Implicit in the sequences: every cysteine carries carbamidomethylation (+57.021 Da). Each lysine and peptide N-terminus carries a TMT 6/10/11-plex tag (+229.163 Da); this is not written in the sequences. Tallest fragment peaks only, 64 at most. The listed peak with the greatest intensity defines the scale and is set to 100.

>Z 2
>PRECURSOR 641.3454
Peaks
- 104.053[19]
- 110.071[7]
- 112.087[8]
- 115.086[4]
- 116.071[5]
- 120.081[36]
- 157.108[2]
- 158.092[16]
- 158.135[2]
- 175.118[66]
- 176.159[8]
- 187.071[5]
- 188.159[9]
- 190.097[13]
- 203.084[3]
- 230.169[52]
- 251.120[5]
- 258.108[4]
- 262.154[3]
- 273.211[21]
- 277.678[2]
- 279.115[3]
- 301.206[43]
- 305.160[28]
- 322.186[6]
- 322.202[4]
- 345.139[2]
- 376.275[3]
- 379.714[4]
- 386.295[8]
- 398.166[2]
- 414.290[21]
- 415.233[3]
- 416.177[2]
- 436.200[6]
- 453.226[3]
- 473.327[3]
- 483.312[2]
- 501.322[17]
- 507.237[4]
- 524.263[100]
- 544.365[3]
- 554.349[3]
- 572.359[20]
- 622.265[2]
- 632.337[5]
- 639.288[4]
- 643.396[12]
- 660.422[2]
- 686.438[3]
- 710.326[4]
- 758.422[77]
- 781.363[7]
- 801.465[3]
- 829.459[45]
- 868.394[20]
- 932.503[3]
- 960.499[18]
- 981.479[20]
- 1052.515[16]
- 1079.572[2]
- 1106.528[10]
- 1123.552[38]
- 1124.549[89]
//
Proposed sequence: ALSAADAMFR, 99%
PTMs: only the fixed ones | Molecular formula: C53[13C]4H93N14[15N]O16S | Calculated monoisotopic mass: 1280.6750 Da | Error: +1.0 ppm | Cleavages seen: 9 of 9 | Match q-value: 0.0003
Labelled peaks: [(104.053, "M immonium"), (112.087, "R-NH3 immonium"), (120.081, "F immonium"), (157.108, "y1-H2O"), (158.092, "y1-NH3"), (175.118, "y1"), (187.071, "internal-AD"), (203.084, "internal-AM"), (230.169, "cleaved tag"), (251.120, "internal-MF-CO"), (258.108, "internal-AAD"), (273.211, "a1"), (279.115, "internal-MF"), (301.206, "b1"), (305.160, "y2-NH3"), (322.186, "y2"), (345.139, "internal-SAAD"), (386.295, "a2"), (414.290, "b2"), (436.200, "y3-NH3"), (453.226, "y3"), (473.327, "a3"), (483.312, "b3-H2O"), (501.322, "b3"), (507.237, "y4-NH3"), (524.263, "y4"), (544.365, "a4"), (554.349, "b4-H2O"), (572.359, "b4"), (622.265, "y5-NH3"), (632.337, "precursor-H2O^2"), (639.288, "y5"), (643.396, "b5"), (710.326, "y6"), (758.422, "b6"), (781.363, "y7"), (801.465, "a7"), (829.459, "b7"), (868.394, "y8"), (932.503, "a8"), (960.499, "b8"), (981.479, "y9")]

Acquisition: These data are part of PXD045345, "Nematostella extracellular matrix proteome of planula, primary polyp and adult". organism=Nematostella vectensis. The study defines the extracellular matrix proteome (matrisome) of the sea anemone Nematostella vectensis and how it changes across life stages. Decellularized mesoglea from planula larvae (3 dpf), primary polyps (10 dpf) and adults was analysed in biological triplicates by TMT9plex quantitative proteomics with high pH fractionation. Enzyme: trypsin. Spectrometer: Q Exactive.